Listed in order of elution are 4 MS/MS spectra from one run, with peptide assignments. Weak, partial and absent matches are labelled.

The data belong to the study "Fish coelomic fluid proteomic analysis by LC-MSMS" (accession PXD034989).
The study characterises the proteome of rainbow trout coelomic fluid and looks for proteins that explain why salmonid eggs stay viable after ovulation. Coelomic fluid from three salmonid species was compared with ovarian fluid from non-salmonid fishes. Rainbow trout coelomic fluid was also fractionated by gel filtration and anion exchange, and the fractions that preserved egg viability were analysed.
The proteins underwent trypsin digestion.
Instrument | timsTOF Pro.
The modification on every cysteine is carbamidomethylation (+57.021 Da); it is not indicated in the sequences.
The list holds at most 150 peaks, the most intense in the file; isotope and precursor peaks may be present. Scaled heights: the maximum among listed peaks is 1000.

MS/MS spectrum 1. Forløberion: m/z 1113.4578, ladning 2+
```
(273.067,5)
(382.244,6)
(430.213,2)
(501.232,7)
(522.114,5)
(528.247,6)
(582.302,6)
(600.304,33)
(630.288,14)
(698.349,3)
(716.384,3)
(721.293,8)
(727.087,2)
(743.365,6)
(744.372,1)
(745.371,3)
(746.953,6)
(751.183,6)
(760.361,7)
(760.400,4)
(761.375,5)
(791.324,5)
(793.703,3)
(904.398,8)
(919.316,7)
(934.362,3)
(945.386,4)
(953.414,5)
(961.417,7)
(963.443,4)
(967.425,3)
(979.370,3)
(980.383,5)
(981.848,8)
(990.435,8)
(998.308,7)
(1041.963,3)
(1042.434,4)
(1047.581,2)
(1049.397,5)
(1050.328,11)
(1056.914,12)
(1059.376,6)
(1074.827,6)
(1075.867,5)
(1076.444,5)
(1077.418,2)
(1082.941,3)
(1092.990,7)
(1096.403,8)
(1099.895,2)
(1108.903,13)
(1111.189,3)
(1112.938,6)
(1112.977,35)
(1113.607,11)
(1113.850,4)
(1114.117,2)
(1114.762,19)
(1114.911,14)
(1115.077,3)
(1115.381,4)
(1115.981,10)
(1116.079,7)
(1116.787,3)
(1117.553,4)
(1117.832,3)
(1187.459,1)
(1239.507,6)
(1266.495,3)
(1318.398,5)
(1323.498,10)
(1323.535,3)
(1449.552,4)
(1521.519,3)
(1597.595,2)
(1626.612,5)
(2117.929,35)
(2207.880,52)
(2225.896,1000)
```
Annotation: [(600.30, "y5"), (961.42, "y8"), (1076.44, "y9"), (1323.50, "y11"), (1056.91, "y18++"), (430.21, "b4"), (630.29, "b6"), (743.37, "b7"), (990.44, "b9"), (1626.61, "b14"), (1449.55, "b13-NH3"), (2225.90, "parent"), (744.37, "b7 M+1")]
Match: IGVCAELCSCDSNCPNNQK (60%); else something else (40%)

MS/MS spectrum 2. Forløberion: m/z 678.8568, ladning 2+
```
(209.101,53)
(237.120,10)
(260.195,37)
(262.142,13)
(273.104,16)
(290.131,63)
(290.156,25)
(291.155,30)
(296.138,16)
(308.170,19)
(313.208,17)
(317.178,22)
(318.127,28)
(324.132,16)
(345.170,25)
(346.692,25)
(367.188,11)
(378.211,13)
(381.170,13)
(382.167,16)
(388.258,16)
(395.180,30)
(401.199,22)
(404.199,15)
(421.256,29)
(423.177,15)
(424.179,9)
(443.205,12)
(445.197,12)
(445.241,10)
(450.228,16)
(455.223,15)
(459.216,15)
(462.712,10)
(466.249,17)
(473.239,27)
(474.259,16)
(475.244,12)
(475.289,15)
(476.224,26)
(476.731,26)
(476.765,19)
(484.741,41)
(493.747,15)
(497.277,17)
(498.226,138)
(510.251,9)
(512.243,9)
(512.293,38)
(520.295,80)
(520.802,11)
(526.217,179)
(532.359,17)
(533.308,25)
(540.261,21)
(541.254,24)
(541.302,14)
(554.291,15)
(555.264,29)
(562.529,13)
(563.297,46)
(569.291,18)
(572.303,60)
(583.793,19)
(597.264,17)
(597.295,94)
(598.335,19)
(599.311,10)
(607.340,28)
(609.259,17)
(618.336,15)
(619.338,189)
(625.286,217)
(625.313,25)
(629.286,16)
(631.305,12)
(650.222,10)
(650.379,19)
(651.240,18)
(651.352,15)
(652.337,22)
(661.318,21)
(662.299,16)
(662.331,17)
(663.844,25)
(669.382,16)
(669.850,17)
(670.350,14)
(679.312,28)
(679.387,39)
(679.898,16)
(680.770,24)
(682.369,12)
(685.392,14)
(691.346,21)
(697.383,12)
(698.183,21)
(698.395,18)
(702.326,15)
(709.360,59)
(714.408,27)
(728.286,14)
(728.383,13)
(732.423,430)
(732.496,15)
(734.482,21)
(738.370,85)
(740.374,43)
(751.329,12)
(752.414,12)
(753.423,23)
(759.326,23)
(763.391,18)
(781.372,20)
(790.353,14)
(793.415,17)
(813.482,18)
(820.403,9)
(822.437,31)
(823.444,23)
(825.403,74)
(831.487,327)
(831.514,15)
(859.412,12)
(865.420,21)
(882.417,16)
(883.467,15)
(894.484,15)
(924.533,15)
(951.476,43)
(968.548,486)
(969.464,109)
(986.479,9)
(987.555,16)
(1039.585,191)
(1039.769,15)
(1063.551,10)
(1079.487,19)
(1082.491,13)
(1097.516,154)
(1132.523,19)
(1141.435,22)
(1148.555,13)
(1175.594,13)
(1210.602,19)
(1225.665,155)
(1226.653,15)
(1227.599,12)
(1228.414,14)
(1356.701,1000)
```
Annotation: [(260.20, "y2"), (388.26, "y3"), (475.29, "y4"), (619.34, "y6"), (732.42, "y7"), (831.49, "y8"), (968.55, "y9"), (1039.59, "y10"), (520.30, "y10++"), (1225.67, "y11"), (318.13, "b2"), (526.22, "b4"), (625.29, "b5"), (738.37, "b6"), (825.40, "b7"), (882.42, "b8"), (969.46, "b9"), (1097.52, "b10"), (1210.60, "b11"), (714.41, "y7-H2O"), (813.48, "y8-H2O"), (404.20, "b7-H2O++"), (476.22, "b9-H2O++"), (1079.49, "b10-H2O"), (540.26, "b10-H2O++"), (597.30, "b11-NH3++"), (290.13, "a2"), (498.23, "a4"), (669.85, "parent-H2O++"), (1356.70, "parent"), (209.10, "int(AH)"), (308.17, "int(AHV)"), (395.18, "int(WAH)"), (421.26, "int(AHVL)"), (670.35, "parent-H2O++ M+1")]
Match: MWAHVLSGSQIK (99%)
Precursor error: -2.2 ppm
Order not shown by the fragments: none

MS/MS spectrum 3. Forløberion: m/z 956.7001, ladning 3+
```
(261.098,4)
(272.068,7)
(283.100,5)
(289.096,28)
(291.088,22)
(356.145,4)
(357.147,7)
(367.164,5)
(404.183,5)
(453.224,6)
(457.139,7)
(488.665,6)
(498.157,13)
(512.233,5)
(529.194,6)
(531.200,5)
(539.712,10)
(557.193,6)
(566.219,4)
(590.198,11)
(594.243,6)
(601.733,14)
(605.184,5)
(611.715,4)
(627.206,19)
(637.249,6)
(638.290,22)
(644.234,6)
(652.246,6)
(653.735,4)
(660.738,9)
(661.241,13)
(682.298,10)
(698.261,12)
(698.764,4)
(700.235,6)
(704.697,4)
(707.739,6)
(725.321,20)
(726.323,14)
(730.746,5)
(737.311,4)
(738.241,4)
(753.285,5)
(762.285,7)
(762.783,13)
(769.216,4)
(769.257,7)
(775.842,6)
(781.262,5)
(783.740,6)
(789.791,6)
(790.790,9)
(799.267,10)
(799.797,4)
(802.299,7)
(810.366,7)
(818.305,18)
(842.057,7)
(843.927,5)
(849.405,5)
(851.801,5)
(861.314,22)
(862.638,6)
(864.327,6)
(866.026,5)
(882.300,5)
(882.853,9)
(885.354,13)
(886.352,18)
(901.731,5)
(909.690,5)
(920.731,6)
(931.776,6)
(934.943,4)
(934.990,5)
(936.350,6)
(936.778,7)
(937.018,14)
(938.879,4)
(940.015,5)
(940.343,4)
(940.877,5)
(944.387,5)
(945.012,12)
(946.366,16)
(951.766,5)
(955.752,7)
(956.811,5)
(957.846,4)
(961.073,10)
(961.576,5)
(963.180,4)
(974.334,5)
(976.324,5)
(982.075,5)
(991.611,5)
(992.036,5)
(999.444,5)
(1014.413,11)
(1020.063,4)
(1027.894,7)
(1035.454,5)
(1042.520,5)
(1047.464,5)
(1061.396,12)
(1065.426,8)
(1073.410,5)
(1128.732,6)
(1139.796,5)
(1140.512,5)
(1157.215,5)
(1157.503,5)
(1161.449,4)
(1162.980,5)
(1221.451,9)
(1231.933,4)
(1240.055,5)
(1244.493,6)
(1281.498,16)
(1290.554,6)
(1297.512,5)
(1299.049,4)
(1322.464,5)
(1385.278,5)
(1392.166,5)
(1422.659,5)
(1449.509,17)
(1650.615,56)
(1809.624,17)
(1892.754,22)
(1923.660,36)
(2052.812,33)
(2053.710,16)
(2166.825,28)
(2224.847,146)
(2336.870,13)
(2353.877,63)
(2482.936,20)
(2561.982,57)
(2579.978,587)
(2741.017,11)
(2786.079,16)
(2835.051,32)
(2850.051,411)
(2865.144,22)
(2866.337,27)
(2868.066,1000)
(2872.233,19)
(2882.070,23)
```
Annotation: [(810.37, "y7"), (762.29, "y13++"), (882.85, "y15++"), (1892.75, "y16"), (2052.81, "y17"), (2224.85, "y19"), (2353.88, "y20"), (2482.94, "y21"), (2579.98, "y22"), (289.10, "b2"), (644.23, "b5"), (976.32, "b8"), (2336.87, "b19"), (753.29, "y13-H2O++"), (2561.98, "y22-H2O"), (1281.50, "y22-H2O++"), (272.07, "b2-NH3"), (498.16, "b4-NH3"), (627.21, "b5-NH3"), (799.27, "b7-NH3"), (261.10, "a2"), (2868.07, "parent"), (356.15, "int(PEE)"), (762.78, "y13++ M+1")]
Match: QCPEEGDCQIQEDHCGDMFACGPK (90%)
Precursor error: +2.5 ppm
Order not shown by the fragments: Q1-C2, G6-D7, I10-Q11, E12-D17, M18-F19, A20-K24
Probably co-isolated: WENCDIQDCAEECM[Oxidation]QCSGENYR, 3+, precursor 957.34. Ions: b4 590.20, y5 638.29, y6 725.32, y7 885.35, b7 946.37, b8 1061.40, y11 1449.51, y14 1809.62

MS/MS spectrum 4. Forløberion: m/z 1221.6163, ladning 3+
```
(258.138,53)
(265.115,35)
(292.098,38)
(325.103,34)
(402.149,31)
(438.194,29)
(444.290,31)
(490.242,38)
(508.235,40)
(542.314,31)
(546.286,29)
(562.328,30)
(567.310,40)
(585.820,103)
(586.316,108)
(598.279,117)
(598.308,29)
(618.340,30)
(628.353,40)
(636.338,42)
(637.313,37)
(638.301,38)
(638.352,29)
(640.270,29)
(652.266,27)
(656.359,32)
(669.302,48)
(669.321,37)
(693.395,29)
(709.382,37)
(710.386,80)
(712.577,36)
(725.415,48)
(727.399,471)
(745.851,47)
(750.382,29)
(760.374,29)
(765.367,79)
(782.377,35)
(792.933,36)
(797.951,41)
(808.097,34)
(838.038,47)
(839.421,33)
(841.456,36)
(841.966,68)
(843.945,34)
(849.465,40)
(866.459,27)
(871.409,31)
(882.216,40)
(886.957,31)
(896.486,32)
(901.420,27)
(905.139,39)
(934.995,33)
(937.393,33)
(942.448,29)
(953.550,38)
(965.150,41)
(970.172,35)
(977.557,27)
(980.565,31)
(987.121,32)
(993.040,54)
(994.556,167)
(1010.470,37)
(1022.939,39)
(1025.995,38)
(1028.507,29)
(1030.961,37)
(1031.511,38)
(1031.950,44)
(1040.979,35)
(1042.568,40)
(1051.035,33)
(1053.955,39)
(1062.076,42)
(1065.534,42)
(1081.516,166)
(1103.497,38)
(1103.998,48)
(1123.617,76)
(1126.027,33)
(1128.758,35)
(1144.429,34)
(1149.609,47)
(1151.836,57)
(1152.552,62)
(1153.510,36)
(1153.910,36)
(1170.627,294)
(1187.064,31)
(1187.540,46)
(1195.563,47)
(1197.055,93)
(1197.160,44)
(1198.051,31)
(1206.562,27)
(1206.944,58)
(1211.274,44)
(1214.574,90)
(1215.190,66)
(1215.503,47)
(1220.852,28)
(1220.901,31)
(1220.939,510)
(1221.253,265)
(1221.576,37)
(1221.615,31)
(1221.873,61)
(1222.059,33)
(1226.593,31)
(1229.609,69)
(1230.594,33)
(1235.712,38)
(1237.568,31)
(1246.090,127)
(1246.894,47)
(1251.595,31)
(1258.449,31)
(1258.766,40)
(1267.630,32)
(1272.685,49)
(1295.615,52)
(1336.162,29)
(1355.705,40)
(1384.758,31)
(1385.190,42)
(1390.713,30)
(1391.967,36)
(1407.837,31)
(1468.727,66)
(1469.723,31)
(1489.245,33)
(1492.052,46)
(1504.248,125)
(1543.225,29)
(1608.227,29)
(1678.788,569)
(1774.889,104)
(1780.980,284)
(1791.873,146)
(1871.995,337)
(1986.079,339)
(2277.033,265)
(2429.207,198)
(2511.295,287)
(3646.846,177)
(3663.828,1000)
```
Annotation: [(490.24, "y4"), (637.31, "y5"), (765.37, "y6"), (1010.47, "y9"), (1081.52, "y10"), (1152.55, "y11"), (1251.60, "y12"), (1678.79, "y16"), (1791.87, "y17"), (1026.00, "y19++"), (1214.57, "y22++"), (1468.73, "y27++"), (1504.25, "y28++"), (656.36, "b7"), (727.40, "b8"), (994.56, "b11"), (1235.71, "b13"), (1872.00, "b18"), (2511.30, "b24"), (782.38, "y15-H2O++"), (638.35, "b7-H2O"), (709.38, "b8-H2O"), (1221.62, "parent+++"), (598.28, "int(PSENVA)")]
Match: LSVGADLAPAVQILTYCVLPSENVAAGSTQFDVEK (90%)
Precursor error: -7.6 ppm
Order not shown by the fragments: L1-L7, P9-V11, Q12-I13, L14-Y16, C17-V18, P20-N23, G27-T29, D32-K35